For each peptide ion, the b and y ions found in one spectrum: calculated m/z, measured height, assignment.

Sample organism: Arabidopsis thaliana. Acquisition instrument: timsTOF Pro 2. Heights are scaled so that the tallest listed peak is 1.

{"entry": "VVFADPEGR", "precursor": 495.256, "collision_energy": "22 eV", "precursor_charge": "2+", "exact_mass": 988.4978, "mz": [346.2125,458.2358,532.2766,573.2627,644.2998,791.3682,890.4366], "RelativeIntensity": [0.81,1.00,0.46,0.63,0.71,0.98,0.14], "label": ["b3","y4","b5","y5","y6","y7","y8"]}

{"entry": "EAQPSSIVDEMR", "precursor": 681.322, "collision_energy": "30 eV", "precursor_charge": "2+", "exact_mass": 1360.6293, "mz": [329.1456,550.2289,649.2974,762.3815,849.4135,1033.4983,1161.5569], "RelativeIntensity": [0.54,0.33,0.74,0.81,0.12,1.00,0.12], "label": ["b3","y4","y5","y6","y7","y9","y10"]}

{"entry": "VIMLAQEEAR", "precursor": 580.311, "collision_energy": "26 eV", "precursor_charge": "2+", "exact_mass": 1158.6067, "mz": [344.2002,375.1987,457.2843,504.2412,528.3214,632.2998,703.3369,816.4210,947.4615,985.5023], "RelativeIntensity": [0.61,0.44,0.61,0.53,0.51,1.00,0.66,0.64,0.35,0.45], "label": ["b3","y3","b4","y4","b5","y5","y6","y7","y8","b9"]}

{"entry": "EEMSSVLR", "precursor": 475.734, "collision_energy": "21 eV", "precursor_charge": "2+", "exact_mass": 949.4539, "mz": [288.2030,387.2714,474.3035,561.3355,692.3760,821.4186], "RelativeIntensity": [0.71,0.90,0.70,1.00,0.50,0.44], "label": ["y2","y3","y4","y5","y6","y7"]}

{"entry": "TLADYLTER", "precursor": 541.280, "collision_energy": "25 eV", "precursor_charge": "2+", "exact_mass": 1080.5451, "mz": [304.1616,405.2092,518.2933,681.3566,796.3835,867.4207,980.5048], "RelativeIntensity": [0.69,0.45,0.38,0.83,1.00,0.69,0.54], "label": ["y2","y3","y4","y5","y6","y7","y8"]}

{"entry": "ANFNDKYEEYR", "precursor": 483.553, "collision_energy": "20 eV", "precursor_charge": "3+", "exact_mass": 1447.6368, "mz": [338.1823,467.2249,501.7300,558.7515,596.2675,632.2856,689.3071,690.3206,759.3308,1002.4527,1116.4956], "RelativeIntensity": [1.00,0.54,0.68,0.77,0.44,0.68,0.69,0.37,0.81,0.15,0.79], "label": ["y2","y3","y7(2+)","y8(2+)","y4","y9(2+)","y10(2+)","b6","y5","y7","y8"]}

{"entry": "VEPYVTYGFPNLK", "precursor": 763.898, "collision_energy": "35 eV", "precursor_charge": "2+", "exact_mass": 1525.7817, "mz": [471.2926,588.3028,675.3824,689.3505,838.4457,852.4138,909.4352,939.4935,1038.5619,1201.6252,1298.6780], "RelativeIntensity": [0.78,0.54,0.32,0.41,1.00,0.44,0.34,0.43,0.69,0.55,0.40], "label": ["y4","b5","y6","b6","y7","b7","b8","y8","y9","y10","y11"]}

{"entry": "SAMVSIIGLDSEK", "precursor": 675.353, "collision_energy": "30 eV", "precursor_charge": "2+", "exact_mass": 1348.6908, "mz": [290.1169,389.1853,476.2173,478.2144,591.2985,648.3199,702.3855,761.4039,874.4880,961.5201,1060.5885,1191.6289], "RelativeIntensity": [0.66,0.56,0.54,0.43,0.64,0.77,0.24,0.35,0.16,1.00,0.41,0.56], "label": ["b3","b4","b5","y4","y5","y6","b7","y7","y8","y9","y10","y11"]}

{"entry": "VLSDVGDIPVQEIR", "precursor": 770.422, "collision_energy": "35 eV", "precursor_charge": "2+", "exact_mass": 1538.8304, "mz": [288.2030,415.2187,514.2871,686.3356,741.4254,854.5094,1026.5579,1123.5994,1125.6262,1327.6852], "RelativeIntensity": [0.44,0.81,0.72,1.00,0.50,0.43,0.66,0.43,0.24,0.78], "label": ["y2","b4","b5","b7","y6","y7","y9","b11","y10","y12"]}

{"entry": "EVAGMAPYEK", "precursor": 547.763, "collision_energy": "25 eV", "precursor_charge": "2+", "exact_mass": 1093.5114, "mz": [276.1554,439.2187,488.2173,536.2715,607.3086,738.3491,795.3705,866.4077], "RelativeIntensity": [0.71,0.70,0.61,0.74,1.00,0.52,0.34,0.39], "label": ["y2","y3","b5","y4","y5","y6","y7","y8"]}

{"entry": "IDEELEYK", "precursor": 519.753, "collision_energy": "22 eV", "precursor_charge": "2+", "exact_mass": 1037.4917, "mz": [310.1761,439.2187,552.3028,681.3454,810.3880,925.4149], "RelativeIntensity": [0.35,0.43,0.39,0.42,0.39,1.00], "label": ["y2","y3","y4","y5","y6","y7"]}

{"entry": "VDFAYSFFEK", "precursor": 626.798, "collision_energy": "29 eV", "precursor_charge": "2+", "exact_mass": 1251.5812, "mz": [215.1026,362.1711,423.2238,570.2922,657.3243,820.3876,891.4247,1038.4932,1153.5200], "RelativeIntensity": [0.73,0.65,0.69,0.62,0.38,1.00,0.51,0.44,0.13], "label": ["b2","b3","y3","y4","y5","y6","y7","y8","y9"]}